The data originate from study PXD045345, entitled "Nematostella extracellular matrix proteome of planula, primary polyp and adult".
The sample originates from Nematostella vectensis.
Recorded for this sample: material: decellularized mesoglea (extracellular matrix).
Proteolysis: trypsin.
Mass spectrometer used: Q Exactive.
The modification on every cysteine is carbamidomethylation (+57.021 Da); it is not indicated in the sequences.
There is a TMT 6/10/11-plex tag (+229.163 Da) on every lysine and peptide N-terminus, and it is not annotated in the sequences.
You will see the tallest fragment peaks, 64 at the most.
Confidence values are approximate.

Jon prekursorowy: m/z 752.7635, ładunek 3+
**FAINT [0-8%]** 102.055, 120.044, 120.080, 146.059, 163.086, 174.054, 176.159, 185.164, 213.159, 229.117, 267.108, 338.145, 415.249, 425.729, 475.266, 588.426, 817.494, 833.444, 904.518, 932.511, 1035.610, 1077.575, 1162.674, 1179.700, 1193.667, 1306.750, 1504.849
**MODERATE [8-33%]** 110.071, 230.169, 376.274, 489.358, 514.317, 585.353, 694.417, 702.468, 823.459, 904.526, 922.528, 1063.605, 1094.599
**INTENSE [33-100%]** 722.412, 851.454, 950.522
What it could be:
1. NAVAHEVIVW[Trp->Kynurenin]SDNVLK (high, 90%)
Modifications: oxidation to kynurenine on W10 | Molecular formula: C96[13C]8H168N24[15N]2O29 | Share of listed intensity explained: 96% | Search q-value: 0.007 | Measured neutral mass: 2255.269 Da
Assignments:
m/z 102.055: Imm-E
m/z 110.071: Imm-H
m/z 185.164: int VI-CO
m/z 213.159: int VI
m/z 229.117: int EV
m/z 230.169: tag ion
m/z 267.108: int HE
m/z 338.145: int AHE
m/z 376.274: y1
m/z 415.249: b2
m/z 489.358: y2
m/z 514.317: b3
m/z 585.353: b4
m/z 588.426: y3
m/z 694.417: a5
m/z 702.468: y4
m/z 722.412: b5
m/z 817.494: y5
m/z 823.459: a6
m/z 833.444: b6-H2O
m/z 851.454: b6
m/z 904.526: y6
m/z 922.528: a7
m/z 932.511: b7-H2O
m/z 950.522: b7
m/z 1035.610: a8
m/z 1063.605: b8
m/z 1077.575: y7-NH3
m/z 1094.599: y7
m/z 1162.674: b9
m/z 1193.667: y8
m/z 1306.750: y9